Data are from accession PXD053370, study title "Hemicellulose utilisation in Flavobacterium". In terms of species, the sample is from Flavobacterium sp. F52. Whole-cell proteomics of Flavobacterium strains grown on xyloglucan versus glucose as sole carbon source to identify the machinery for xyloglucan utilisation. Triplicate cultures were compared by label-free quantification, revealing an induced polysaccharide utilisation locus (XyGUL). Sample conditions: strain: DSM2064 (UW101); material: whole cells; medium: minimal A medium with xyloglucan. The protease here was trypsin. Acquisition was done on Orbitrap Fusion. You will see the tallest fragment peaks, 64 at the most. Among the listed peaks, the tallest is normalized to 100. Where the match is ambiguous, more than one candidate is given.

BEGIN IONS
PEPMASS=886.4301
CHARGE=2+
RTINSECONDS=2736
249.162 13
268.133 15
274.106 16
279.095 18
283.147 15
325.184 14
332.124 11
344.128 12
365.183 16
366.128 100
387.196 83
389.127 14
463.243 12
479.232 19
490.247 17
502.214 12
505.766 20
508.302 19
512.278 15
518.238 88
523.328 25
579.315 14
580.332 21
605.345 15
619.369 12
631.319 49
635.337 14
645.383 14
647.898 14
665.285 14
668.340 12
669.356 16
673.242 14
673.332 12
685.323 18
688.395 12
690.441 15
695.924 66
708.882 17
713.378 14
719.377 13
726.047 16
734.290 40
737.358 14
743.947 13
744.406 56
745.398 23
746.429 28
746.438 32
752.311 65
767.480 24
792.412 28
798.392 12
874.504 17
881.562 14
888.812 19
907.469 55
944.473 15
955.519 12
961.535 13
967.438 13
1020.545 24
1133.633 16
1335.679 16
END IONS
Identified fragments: y3 +PDR (387.196) | y4 +M (518.238) | y5 +I (631.319) | y6 +L (744.406) | y7 +Y (907.469) | y8 +I (1020.545) | y9 +L (1133.633) | y11 +SD (1335.679) | y11^2+ (668.340) | b3 +SYD (366.128) | b7 (752.311) | b7-18 (734.290) | internal-YD (279.095) | internal-MPD (344.128) | internal-DASD (389.127)
Shortlist:
1. SYDASDLIYLIMPDR (near certain, 99%)
Modifications: none; Formula: C79H122N18O26S; Monoisotopic mass: 1770.8498 Da; Precursor mass error: -2.4 ppm; Intensity explained: 43%; Precursor neutral mass: 1770.846 Da